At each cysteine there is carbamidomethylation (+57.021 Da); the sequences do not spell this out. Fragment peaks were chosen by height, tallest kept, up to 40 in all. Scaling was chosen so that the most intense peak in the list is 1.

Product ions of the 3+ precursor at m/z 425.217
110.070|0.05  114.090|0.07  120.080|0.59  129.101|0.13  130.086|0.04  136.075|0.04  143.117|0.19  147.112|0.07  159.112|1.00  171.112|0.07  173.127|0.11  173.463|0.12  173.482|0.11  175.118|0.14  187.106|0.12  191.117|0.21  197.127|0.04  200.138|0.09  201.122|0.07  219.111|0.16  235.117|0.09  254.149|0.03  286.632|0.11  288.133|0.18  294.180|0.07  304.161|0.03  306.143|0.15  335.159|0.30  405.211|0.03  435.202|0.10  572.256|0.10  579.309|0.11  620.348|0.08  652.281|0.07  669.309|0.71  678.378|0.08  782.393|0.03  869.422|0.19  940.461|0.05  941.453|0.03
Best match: SVFASLPHMER - very high
Mods: none
Chemical formula: C56H88N16O16S
Theoretical neutral mass: 1272.6285 Da
Matched intensity: 77%
Cleavages seen: 9 of 10
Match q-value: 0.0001
Source protein: WD repeat-containing 1 (ROHU_006831, A0A498MMT5)
Protein positions: 7-17
Taxon: Labeo rohita
Neutral mass: 1272.629 Da
Annotated peaks: 110.070 [imm(H)], 120.080 [imm(F)], 159.112 [a2], 173.127 [internal SL-28], 175.118 [y1], 187.106 [b2], 191.117 [internal FA-28], 201.122 [internal SL], 219.111 [internal FA], 235.117 [internal PH], 286.632 [y4(2+)], 288.133 [internal FAS-18], 304.161 [y2], 306.143 [internal FAS], 335.159 [y5(2+)], 405.211 [b4], 435.202 [y3], 572.256 [y4], 652.281 [y5-17], 669.309 [y5], 782.393 [y6], 869.422 [y7], 940.461 [y8]

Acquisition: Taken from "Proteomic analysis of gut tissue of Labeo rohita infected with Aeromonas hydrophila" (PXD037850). Sample origin: Labeo rohita. Sample details: material: intestine tissue; treatment: vehicle (PBS injection); time: 48 hours post infection. Digestion protease: trypsin. Instrument used: Orbitrap Fusion. Fragmentation used: HCD.